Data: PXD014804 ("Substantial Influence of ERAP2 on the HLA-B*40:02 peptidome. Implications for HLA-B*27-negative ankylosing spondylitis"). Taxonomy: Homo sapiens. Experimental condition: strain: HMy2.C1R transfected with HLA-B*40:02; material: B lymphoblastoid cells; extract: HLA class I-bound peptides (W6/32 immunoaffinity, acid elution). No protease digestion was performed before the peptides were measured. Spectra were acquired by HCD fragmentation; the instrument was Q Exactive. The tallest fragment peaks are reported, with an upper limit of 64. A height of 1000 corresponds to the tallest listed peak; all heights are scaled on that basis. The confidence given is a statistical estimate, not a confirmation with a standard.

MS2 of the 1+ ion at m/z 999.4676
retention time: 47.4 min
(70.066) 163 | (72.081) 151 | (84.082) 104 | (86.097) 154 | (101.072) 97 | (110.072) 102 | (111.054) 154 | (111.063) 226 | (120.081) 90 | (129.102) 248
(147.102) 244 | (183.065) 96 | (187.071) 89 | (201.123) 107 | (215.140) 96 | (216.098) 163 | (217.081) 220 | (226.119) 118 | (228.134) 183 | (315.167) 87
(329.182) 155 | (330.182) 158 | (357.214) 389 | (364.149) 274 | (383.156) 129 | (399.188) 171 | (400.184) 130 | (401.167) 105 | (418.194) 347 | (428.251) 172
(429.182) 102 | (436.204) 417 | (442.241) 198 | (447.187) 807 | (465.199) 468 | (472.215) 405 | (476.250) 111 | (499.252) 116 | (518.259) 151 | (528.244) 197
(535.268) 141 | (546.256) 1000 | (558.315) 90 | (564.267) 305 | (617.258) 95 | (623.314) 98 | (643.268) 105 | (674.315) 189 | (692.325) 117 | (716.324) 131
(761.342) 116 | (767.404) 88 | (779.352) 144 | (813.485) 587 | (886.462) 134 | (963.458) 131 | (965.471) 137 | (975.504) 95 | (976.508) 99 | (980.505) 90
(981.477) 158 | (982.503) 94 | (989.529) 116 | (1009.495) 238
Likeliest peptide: SEFTVQSTT - firm
Elemental formula: C42H66N10O18; Mass error: +4.7 ppm; Share of listed intensity explained: 42%; Cleavages seen: 6 of 8; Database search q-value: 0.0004; Species: Homo sapiens
Peaks accounted for:
(70.066) 163 "unassigned" | (72.081) 151 "immonium V" | (84.082) 104 "unassigned" | (86.097) 154 "unassigned" | (101.072) 97 "immonium Q" | (110.072) 102 "unassigned" | (111.054) 154 "unassigned" | (111.063) 226 "unassigned" | (120.081) 90 "immonium F" | (129.102) 248 "unassigned"
(147.102) 244 "unassigned" | (183.065) 96 "unassigned" | (187.071) 89 "unassigned" | (201.123) 107 "unassigned" | (215.140) 96 "unassigned" | (216.098) 163 "unassigned" | (217.081) 220 "b2" | (226.119) 118 "unassigned" | (228.134) 183 "unassigned" | (315.167) 87 "internal-VQS"
(329.182) 155 "internal-TVQ" | (330.182) 158 "unassigned" | (357.214) 389 "unassigned" | (364.149) 274 "b3" | (383.156) 129 "unassigned" | (399.188) 171 "unassigned" | (400.184) 130 "unassigned" | (401.167) 105 "unassigned" | (418.194) 347 "y4-H2O" | (428.251) 172 "unassigned"
(429.182) 102 "unassigned" | (436.204) 417 "y4" | (442.241) 198 "unassigned" | (447.187) 807 "b4-H2O" | (465.199) 468 "b4" | (472.215) 405 "unassigned" | (476.250) 111 "internal-FTVQ" | (499.252) 116 "unassigned" | (518.259) 151 "unassigned" | (528.244) 197 "unassigned"
(535.268) 141 "y5" | (546.256) 1000 "b5-H2O" | (558.315) 90 "unassigned" | (564.267) 305 "b5" | (617.258) 95 "unassigned" | (623.314) 98 "unassigned" | (643.268) 105 "unassigned" | (674.315) 189 "b6-H2O" | (692.325) 117 "b6" | (716.324) 131 "unassigned"
(761.342) 116 "b7-H2O" | (767.404) 88 "unassigned" | (779.352) 144 "b7" | (813.485) 587 "unassigned" | (886.462) 134 "unassigned" | (963.458) 131 "unassigned" | (965.471) 137 "unassigned" | (975.504) 95 "unassigned" | (976.508) 99 "unassigned" | (980.505) 90 "unassigned"
(981.477) 158 "unassigned" | (982.503) 94 "unassigned" | (989.529) 116 "unassigned" | (1009.495) 238 "unassigned"